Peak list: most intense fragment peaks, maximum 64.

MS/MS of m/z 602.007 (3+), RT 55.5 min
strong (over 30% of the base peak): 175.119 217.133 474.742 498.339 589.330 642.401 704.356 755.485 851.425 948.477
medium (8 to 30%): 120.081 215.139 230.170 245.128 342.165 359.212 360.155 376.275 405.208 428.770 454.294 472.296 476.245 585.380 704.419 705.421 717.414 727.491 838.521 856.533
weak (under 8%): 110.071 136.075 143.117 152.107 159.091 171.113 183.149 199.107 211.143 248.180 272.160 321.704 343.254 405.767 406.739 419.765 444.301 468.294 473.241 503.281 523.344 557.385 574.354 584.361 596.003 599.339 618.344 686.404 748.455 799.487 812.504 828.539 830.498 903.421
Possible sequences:
  (+229.16)-EILGLTPFDLATER | 0.99
Modifications: a TMT 6/10/11-plex tag on the N-terminus
Calculated mass: 1802.9981 Da
Intensity explained: 72%
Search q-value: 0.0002
Measured neutral mass: 1802.999 Da
Order taken from the database: T12-E13
Peak annotations:
175.119	y1+
405.208	y3+
476.245	y4+
589.330	y5+
704.356	y6+
851.425	y7+
948.477	y8+
474.742	y8++
359.212	b1+
472.296	b2+
585.380	b3+
642.401	b4+
755.485	b5+
856.533	b6+
838.521	b6-H2O+
444.301	a2+
557.385	a3+
727.491	a5+
828.539	a6+
596.003	parent-H2O+++
143.117	int(LG-CO)
171.113	int(LG)
199.107	int(TP)
215.139	int(LT)
217.133	int(PF-CO)
245.128	int(PF)
272.160	int(GLT)
360.155	int(PFD)
473.241	int(PFDL)
120.081	imm F
230.170	cleaved tag

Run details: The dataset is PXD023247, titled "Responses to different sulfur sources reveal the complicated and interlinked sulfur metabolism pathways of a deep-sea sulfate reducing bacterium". Organism of origin: Oceanidesulfovibrio marinus. The sample: run type: fraction series; strain: CS1; material: cells. Peptides were produced with trypsin as the protease. Fragment spectra were generated by HCD and measured on Q Exactive Plus.